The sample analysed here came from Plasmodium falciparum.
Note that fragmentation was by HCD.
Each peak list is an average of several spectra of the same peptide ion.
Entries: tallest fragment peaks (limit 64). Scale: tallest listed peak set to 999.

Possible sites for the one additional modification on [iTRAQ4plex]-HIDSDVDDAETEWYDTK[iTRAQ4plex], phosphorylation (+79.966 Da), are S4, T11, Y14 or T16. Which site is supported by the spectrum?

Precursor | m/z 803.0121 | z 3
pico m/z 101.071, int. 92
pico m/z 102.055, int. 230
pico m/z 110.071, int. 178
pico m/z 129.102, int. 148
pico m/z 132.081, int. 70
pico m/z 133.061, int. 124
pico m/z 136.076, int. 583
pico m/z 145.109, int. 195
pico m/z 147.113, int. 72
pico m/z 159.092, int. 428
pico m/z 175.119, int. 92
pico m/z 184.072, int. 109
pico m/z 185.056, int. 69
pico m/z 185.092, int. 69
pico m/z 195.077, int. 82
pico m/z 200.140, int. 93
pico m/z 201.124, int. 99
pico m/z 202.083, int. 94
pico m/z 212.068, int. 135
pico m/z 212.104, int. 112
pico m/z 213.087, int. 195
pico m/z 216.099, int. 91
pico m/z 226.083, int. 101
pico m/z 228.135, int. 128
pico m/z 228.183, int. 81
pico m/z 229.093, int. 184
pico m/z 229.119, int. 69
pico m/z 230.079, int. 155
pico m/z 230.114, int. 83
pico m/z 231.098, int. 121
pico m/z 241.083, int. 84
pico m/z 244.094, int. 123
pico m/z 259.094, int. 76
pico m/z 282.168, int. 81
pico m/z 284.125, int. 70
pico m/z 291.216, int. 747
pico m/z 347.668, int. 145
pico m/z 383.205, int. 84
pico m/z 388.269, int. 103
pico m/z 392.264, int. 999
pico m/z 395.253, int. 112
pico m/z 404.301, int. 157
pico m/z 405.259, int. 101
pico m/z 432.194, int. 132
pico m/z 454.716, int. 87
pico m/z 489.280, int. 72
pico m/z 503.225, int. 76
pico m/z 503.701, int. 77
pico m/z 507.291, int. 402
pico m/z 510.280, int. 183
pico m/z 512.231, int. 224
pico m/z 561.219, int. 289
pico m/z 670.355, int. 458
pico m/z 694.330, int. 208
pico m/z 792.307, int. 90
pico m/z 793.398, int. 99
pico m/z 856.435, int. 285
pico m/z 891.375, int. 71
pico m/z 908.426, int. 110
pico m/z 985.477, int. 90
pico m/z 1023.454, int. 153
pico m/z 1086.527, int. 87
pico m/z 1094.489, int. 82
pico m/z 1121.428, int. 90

[iTRAQ4plex]-HIDS[Phospho]DVDDAETEWYDTK[iTRAQ4plex], modified at S4. It is S4, and not T11, that fits b8++ at 561.219, b5 at 792.307 and b8 at 1121.428. A modification at S4 accounts for b8++ at 561.219, y4 at 670.355 and y5 at 856.435, whereas one at Y14 does not. There is a fit between y2 at 392.264, y3 at 507.291 and y4 at 670.355 and S4, and none between y2 at 392.264, y3 at 507.291 and y4 at 670.355 and T16.

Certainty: confident
Matched peaks: 102.06 [imm(E)], 110.07 [imm(H)], 136.08 [imm(Y)], 145.11 [whole tag], 159.09 [imm(W)], 201.12 [internal ID-CO], 213.09 [internal ET-H2O], 229.12 [internal ID], 231.10 [internal ET], 282.17 [b1], 291.22 [y1], 347.67 [b5-H3PO4++], 392.26 [y2], 395.25 [b2], 454.72 [b7-H3PO4++], 489.28 [y3-H2O], 503.70 [b7++], 507.29 [y3], 510.28 [b3], 512.23 [b8-H3PO4++], 561.22 [b8++], 670.36 [y4], 694.33 [b5-H3PO4], 792.31 [b5], 793.40 [b6-H3PO4], 856.44 [y5], 891.38 [b6], 908.43 [b7-H3PO4], 985.48 [y6], 1023.45 [b8-H3PO4], 1086.53 [y7], 1094.49 [b9-H3PO4], 1121.43 [b8]